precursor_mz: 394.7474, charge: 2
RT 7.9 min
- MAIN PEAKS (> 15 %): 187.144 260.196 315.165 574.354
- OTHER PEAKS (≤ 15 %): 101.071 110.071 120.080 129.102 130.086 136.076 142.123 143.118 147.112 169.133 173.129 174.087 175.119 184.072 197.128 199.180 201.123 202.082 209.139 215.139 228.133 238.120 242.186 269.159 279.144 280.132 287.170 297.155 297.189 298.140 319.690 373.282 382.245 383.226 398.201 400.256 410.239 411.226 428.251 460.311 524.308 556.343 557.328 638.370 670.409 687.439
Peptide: TLNSLIK
Est. probability: 50%
Close rivals: TINSLIK (50%)
Measured neutral mass: 787.480 Da
Fragment ions for the first candidate:
| m/z | ion |
|---|---|
| 129.102 | y(1)-H2O |
| 130.086 | y(1)-NH3 |
| 147.112 | y(1) |
| 173.129 | SL-CO internal |
| 174.087 | NS-CO internal |
| 184.072 | NS-H2O internal |
| 187.144 | a(2) |
| 197.128 | b(2)-H2O |
| 201.123 | SL internal |
| 202.082 | NS internal |
| 215.139 | b(2) |
| 228.133 | LN internal |
| 242.186 | y(2)-H2O |
| 260.196 | y(2) |
| 297.155 | LNS-H2O internal |
| 315.165 | LNS internal |
| 373.282 | y(3) |
| 398.201 | b(4)-H2O |
| 428.251 | LNSL internal |
| 460.311 | y(4) |
| 556.343 | y(5)-H2O |
| 557.328 | y(5)-NH3 |
| 574.354 | y(5) |
| 670.409 | y(6)-NH3 |
| 687.439 | y(6) |

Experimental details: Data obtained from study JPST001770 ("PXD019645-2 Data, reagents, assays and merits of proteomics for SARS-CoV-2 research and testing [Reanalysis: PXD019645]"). The proteins had been digested by trypsin. What were the spectra measured on? Orbitrap Fusion Lumos.